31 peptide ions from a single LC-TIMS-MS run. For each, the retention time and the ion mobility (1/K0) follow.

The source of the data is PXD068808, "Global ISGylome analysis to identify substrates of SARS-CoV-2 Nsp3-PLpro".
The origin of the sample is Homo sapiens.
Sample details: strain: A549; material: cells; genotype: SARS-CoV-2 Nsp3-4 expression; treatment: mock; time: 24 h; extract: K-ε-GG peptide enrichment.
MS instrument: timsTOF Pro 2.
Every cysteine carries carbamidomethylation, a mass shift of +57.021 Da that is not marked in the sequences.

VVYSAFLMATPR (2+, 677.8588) RT 41.8 min; 1/K0 = 0.935
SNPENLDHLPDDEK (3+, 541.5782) RT 25.5 min; 1/K0 = 0.744
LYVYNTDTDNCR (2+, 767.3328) RT 27.0 min; 1/K0 = 0.965
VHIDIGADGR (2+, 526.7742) RT 25.5 min; 1/K0 = 0.808
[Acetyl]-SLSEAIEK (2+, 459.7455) RT 24.9 min; 1/K0 = 0.763
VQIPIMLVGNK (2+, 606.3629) RT 42.2 min; 1/K0 = 0.853
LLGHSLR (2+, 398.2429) RT 24.3 min; 1/K0 = 0.775
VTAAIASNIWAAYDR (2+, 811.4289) RT 42.0 min; 1/K0 = 1.005
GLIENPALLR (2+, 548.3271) RT 36.5 min; 1/K0 = 0.843
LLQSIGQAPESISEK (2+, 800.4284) RT 32.2 min; 1/K0 = 0.992
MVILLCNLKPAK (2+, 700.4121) RT 37.5 min; 1/K0 = 0.962
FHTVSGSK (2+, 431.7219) RT 14.9 min; 1/K0 = 0.733
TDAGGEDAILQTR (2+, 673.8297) RT 27.9 min; 1/K0 = 0.907
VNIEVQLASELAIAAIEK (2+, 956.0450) RT 54.7 min; 1/K0 = 1.127
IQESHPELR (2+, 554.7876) RT 19.3 min; 1/K0 = 0.831
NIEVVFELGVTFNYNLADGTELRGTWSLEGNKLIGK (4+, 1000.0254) RT 56.1 min; 1/K0 = 1.111
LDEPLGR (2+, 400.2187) RT 23.6 min; 1/K0 = 0.716
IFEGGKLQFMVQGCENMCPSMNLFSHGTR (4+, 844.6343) RT 43.2 min; 1/K0 = 0.956
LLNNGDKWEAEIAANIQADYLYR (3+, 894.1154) RT 46.9 min; 1/K0 = 0.942
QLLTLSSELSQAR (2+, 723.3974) RT 37.9 min; 1/K0 = 0.962
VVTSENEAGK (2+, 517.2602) RT 15.0 min; 1/K0 = 0.784
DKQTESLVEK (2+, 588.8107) RT 19.0 min; 1/K0 = 0.837
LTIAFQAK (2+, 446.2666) RT 32.6 min; 1/K0 = 0.755
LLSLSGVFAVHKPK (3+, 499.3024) RT 37.2 min; 1/K0 = 0.778
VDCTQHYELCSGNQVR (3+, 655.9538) RT 24.4 min; 1/K0 = 0.802
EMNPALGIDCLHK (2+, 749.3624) RT 32.5 min; 1/K0 = 0.961
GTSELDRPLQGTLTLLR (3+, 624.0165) RT 40.7 min; 1/K0 = 0.856
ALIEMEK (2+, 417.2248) RT 27.8 min; 1/K0 = 0.735
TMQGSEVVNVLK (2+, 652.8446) RT 33.4 min; 1/K0 = 0.902
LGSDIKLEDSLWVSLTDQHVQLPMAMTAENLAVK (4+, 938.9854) RT 51.6 min; 1/K0 = 0.924
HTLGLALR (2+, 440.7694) RT 26.5 min; 1/K0 = 0.776